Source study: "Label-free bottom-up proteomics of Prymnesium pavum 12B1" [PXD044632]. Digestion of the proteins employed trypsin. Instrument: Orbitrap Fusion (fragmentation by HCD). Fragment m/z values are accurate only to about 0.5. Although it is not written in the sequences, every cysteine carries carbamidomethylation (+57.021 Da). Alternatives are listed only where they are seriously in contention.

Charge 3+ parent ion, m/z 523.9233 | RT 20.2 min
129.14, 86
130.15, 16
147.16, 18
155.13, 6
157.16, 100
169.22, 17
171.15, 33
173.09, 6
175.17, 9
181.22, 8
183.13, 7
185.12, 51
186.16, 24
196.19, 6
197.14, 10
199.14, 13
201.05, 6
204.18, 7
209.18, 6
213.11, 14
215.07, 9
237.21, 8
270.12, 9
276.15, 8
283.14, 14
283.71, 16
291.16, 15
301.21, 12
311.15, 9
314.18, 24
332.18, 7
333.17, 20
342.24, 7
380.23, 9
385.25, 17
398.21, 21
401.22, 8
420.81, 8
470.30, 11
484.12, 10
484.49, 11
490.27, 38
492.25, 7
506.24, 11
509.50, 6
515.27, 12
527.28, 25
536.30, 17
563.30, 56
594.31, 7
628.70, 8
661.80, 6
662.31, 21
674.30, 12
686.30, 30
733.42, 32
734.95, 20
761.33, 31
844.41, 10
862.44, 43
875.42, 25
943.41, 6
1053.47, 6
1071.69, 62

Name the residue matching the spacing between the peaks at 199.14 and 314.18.
gap=115.04; residue=aspartate (D); residue mass=115.03

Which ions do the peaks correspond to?
147.16: y1, 276.15: y2, 333.17: y3, 470.30: y4, 527.28: y5, 674.30: y6, 761.33: y7, 875.42: y8, 1071.69: y10, 536.30: y10(2+), 628.70: y12(2+), 686.30: y13(2+), 734.95: y14(2+), 490.27: y14(3+), 199.14: b2, 314.18: b3, 129.14: y1-H2O, 1053.47: y10-H2O, 181.22: b2-H2O, 171.15: a2

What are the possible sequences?
TPDGKPVNSFGHGEK
Certainty: near certain, 99%

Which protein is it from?
inorganic diphosphatase (AB1Y20_007923, A0AB34IS95), residues 226 to 240.